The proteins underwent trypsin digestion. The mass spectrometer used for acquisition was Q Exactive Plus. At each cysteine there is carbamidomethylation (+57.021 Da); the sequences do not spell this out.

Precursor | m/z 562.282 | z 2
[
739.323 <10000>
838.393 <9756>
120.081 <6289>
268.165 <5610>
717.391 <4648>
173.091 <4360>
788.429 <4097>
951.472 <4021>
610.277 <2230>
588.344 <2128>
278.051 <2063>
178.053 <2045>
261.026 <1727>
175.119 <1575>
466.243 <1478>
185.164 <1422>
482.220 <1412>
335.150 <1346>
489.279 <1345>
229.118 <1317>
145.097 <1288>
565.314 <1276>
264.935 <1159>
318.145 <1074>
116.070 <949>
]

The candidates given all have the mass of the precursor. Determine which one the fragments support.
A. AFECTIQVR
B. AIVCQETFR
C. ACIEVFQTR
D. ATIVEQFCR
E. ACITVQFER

Answer: D, ATIVEQFCR. Matches among the b and y ions: 1 for A, 1 for B, 1 for C, 8 for D and 1 for E.

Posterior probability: 0.99
Explained peaks:
120.081,Imm-F
145.097,a2
173.091,b2
175.119,y1
229.118,int. VE
268.165,b3-H2O
335.150,y2
482.220,y3
610.277,y4
739.323,y5
838.393,y6
951.472,y7